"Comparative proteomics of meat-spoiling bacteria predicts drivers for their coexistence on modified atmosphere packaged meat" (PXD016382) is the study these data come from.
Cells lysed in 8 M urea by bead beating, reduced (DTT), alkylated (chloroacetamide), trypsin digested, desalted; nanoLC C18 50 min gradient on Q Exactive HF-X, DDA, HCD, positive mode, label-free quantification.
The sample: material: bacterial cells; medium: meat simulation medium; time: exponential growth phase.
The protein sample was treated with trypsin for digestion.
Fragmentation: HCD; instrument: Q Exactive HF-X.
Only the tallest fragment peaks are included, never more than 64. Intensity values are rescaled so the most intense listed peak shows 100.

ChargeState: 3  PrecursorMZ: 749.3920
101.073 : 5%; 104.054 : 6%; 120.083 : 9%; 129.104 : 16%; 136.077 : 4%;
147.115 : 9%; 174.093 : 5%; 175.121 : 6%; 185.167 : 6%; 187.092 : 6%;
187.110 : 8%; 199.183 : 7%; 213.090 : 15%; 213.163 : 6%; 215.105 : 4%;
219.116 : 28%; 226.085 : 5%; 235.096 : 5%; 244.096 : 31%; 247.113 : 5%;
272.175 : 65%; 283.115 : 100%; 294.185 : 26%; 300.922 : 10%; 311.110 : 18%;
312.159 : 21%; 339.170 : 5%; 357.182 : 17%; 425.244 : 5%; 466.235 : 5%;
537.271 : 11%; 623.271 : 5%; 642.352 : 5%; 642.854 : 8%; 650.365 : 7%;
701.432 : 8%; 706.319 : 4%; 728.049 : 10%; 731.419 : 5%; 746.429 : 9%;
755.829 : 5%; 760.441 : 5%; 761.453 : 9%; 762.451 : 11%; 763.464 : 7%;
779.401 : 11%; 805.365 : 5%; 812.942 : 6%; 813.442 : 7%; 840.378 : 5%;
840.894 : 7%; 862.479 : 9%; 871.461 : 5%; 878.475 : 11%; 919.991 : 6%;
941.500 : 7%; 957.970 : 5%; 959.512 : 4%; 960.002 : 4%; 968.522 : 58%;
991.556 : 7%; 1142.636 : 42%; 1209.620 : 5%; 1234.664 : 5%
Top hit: M(+15.99)YPDVLNYDKLVEIAGDFK, 90%
Modified residues: oxidation on M1
Calculated monoisotopic mass: 2245.0977 Da
Bond coverage: 12 of 18
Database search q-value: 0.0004
From protein: Anaerobic ribonucleoside-triphosphate reductase (nrdD, A0A291BWD3)
Location: 273-291
Precursor neutral mass: 2245.154 Da
Order not fixed by the main ion series: M1-Y2, L6-K10, G16-D17
Explained peaks:
101.073 : 5% <n/a>; 104.054 : 6% <M immonium>; 120.083 : 9% <F immonium>; 129.104 : 16% <y1-H2O>; 136.077 : 4% <Y immonium>;
147.115 : 9% <y1>; 174.093 : 5% <n/a>; 175.121 : 6% <n/a>; 185.167 : 6% <n/a>; 187.092 : 6% <n/a>;
187.110 : 8% <n/a>; 199.183 : 7% <n/a>; 213.090 : 15% <n/a>; 213.163 : 6% <n/a>; 215.105 : 4% <n/a>;
219.116 : 28% <n/a>; 226.085 : 5% <n/a>; 235.096 : 5% <n/a>; 244.096 : 31% <internal AGD>; 247.113 : 5% <n/a>;
272.175 : 65% <n/a>; 283.115 : 100% <a2>; 294.185 : 26% <y2>; 300.922 : 10% <n/a>; 311.110 : 18% <b2>;
312.159 : 21% <internal PDV>; 339.170 : 5% <n/a>; 357.182 : 17% <internal IAGD>; 425.244 : 5% <internal PDVL>; 466.235 : 5% <y4>;
537.271 : 11% <y5>; 623.271 : 5% <n/a>; 642.352 : 5% <n/a>; 642.854 : 8% <n/a>; 650.365 : 7% <y6>;
701.432 : 8% <n/a>; 706.319 : 4% <n/a>; 728.049 : 10% <prec-CH4SO^3>; 731.419 : 5% <n/a>; 746.429 : 9% <n/a>;
755.829 : 5% <n/a>; 760.441 : 5% <n/a>; 761.453 : 9% <n/a>; 762.451 : 11% <n/a>; 763.464 : 7% <n/a>;
779.401 : 11% <y7>; 805.365 : 5% <n/a>; 812.942 : 6% <y14^2>; 813.442 : 7% <y14^2 iso1>; 840.378 : 5% <n/a>;
840.894 : 7% <n/a>; 862.479 : 9% <y15^2>; 871.461 : 5% <n/a>; 878.475 : 11% <y8>; 919.991 : 6% <y16^2>;
941.500 : 7% <n/a>; 957.970 : 5% <n/a>; 959.512 : 4% <y17-H2O^2>; 960.002 : 4% <y17-NH3^2>; 968.522 : 58% <y17^2>;
991.556 : 7% <y9>; 1142.636 : 42% <n/a>; 1209.620 : 5% <n/a>; 1234.664 : 5% <n/a>